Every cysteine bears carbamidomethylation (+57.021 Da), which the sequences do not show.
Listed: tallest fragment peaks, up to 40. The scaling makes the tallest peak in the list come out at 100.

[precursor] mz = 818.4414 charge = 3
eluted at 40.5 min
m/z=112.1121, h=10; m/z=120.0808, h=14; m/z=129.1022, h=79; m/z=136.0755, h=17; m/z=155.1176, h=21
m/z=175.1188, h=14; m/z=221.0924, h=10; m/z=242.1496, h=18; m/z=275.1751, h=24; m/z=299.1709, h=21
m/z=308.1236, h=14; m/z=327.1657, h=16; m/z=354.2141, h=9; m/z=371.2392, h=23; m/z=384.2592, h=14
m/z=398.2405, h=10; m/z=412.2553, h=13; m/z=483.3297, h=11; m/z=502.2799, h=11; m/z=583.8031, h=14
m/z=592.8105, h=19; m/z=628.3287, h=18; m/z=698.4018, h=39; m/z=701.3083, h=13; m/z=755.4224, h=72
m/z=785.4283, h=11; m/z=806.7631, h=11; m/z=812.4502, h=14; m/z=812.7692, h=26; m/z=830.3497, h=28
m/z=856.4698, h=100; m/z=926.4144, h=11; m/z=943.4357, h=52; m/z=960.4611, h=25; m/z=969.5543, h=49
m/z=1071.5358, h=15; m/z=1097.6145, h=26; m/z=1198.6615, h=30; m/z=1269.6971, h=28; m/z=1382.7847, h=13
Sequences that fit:
#1 [Delta:H(2)C(2)]-KGDSSAEELKLATQLTGPVMPVR | 85%
Modified residues: an acetaldehyde adduct on the N-terminus
Theoretical neutral mass: 2452.2996 Da
Backbone bonds with an ion: 16 of 22
Protein: Large ribosomal subunit protein eL13 (RPL13, P26373)
Location: 136-158
Order not fixed by the main ion series: G2-D3, S4-E7, P18-V19, P21-V22
Peak labels:
856.4698	y8
755.4224	y7
943.4357	b9
969.5543	y9
698.4018	y6
1198.6615	y11
830.3497	b8
1269.6971	y12
1097.6145	y10
812.7692	prec-NH3 3+
371.2392	y3
299.1709	a3
155.1176	b1
592.8105	b11 2+
242.1496	int(QL)
628.3287	b12 2+
327.1657	b3
1071.5358	b10
583.8031	b11-H2O 2+
175.1188	y1
1382.7847	y13
701.3083	b7
502.2799	y4
926.4144	b9-NH3
354.2141	y3-NH3

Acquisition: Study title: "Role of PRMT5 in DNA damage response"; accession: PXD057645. Origin (species): Homo sapiens. The protein sample was treated with trypsin for digestion. Acquisition details: instrument Orbitrap Exploris 240, fragmentation HCD.